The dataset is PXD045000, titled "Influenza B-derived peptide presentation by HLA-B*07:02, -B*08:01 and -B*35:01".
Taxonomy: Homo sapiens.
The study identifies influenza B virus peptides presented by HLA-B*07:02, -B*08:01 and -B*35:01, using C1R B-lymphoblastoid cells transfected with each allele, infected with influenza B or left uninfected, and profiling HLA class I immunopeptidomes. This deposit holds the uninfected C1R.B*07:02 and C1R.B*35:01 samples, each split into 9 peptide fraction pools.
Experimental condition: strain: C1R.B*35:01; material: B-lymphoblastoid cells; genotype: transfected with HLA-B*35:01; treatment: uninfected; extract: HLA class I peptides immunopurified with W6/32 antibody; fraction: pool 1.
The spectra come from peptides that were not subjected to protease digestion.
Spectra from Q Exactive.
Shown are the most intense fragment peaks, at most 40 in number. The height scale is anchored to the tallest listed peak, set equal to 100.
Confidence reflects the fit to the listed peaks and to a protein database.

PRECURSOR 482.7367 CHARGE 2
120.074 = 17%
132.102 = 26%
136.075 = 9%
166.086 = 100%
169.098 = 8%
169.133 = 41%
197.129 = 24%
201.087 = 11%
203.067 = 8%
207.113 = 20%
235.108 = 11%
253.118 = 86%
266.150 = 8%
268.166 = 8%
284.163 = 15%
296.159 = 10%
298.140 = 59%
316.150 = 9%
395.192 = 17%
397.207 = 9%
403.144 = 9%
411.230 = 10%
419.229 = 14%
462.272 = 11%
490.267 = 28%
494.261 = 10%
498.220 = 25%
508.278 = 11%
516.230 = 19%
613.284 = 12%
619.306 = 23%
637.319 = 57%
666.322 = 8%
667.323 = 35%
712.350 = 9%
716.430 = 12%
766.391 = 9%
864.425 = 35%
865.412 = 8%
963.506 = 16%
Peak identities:
mz,ion
166.086,y1 +F
253.118,y2 +S
201.087,b2 +EA
516.230,b5 +IDS
613.284,b6 +P
712.350,b7 +V
235.108,y2-H2O
296.159,b3-H2O
498.220,b5-H2O
266.150,internal-SPV-H2O
284.163,internal-SPV
298.140,internal-IDS-H2O
316.150,internal-IDS
Putative peptide: EAIDSPVSF
Confidence in the match: 99%
Theoretical neutral mass: 963.4549 Da
Precursor error: +4.1 ppm
Bonds covered: 5 of 8
Source protein: Regulator of nonsense transcripts 1 (UPF1, Q92900)
Residues whose order the peaks leave open: E1-A2, I3-S5